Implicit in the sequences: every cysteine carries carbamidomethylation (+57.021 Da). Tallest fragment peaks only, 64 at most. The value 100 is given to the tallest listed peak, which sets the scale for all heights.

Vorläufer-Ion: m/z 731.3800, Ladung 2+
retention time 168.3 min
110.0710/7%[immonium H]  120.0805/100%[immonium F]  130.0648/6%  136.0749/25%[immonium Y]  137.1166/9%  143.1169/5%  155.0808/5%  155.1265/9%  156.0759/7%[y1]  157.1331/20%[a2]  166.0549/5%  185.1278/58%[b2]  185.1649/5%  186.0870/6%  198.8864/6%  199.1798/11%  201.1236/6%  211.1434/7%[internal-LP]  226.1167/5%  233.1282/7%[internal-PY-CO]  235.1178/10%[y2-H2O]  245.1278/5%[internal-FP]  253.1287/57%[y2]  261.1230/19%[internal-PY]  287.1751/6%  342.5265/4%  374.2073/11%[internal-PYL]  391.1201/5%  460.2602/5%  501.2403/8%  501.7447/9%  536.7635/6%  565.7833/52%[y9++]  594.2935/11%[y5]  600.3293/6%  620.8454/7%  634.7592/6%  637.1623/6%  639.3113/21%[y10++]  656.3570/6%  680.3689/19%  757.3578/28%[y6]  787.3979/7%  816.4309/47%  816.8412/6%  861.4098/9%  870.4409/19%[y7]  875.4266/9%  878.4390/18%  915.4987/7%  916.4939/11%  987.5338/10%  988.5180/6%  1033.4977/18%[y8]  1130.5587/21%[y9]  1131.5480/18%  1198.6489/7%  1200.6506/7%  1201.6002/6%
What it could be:
* IAFPYLYNNLPH - very high, 99%
Elemental formula: C72H100N16O17; Calculated mass: 1460.7452 Da; Cleavages seen: 8 of 11; Protein's organism: Homo sapiens

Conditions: Sample from Homo sapiens. Tandem mass spectra were obtained by HCD.